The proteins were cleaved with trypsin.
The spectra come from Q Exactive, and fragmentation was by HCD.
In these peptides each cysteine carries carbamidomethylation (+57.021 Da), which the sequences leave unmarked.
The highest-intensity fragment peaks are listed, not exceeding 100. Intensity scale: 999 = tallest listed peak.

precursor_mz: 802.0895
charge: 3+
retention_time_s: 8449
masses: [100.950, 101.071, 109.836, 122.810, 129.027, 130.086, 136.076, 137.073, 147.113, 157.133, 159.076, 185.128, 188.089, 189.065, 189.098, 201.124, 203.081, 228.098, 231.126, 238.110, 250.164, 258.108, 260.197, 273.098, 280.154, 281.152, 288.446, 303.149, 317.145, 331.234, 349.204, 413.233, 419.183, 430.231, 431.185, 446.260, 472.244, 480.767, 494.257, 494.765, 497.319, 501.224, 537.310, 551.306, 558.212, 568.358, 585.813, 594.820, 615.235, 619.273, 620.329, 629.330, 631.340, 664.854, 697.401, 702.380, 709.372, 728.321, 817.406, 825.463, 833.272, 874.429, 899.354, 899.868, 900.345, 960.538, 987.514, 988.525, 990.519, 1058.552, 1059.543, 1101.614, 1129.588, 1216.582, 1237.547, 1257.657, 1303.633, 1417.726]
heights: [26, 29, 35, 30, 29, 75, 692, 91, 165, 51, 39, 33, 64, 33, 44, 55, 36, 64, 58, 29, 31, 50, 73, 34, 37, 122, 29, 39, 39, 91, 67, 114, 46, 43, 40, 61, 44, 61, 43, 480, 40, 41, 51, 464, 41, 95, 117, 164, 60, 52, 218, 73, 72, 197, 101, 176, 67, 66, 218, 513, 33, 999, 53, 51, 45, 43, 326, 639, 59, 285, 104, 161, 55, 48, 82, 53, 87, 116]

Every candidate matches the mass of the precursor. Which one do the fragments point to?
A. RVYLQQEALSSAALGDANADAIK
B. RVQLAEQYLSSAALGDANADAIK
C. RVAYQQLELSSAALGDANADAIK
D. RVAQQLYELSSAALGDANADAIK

Candidate B. Compare the matched b and y ions: 20 for A, 25 for B, 20 for C and 20 for D.

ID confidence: 0.99
Matched peaks:
y1	147.113
y2	260.197
y3	331.234
y4	446.260
y6	631.340
y7	702.380
y8	817.406
y9	874.429
y10	987.514
y10^2	494.257
y11	1058.552
y12	1129.588
y14	1303.633
b4	497.319
b5	568.358
b6	697.401
b6^2	349.204
b7	825.463
b7^2	413.233
b8	988.525
b8^2	494.765
b9	1101.614
b9^2	551.306
b10^2	594.820
b13^2	709.372
y1-17	130.086
b10-18^2	585.813
b11-18	1257.657
b11-18^2	629.330
b12-18^2	664.854
internal LA-28	157.133
internal SA	159.076
internal LA	185.128
internal LS	201.124
internal EQ	258.108
internal SSAA	317.145
Q immonium	101.071
Y immonium	136.076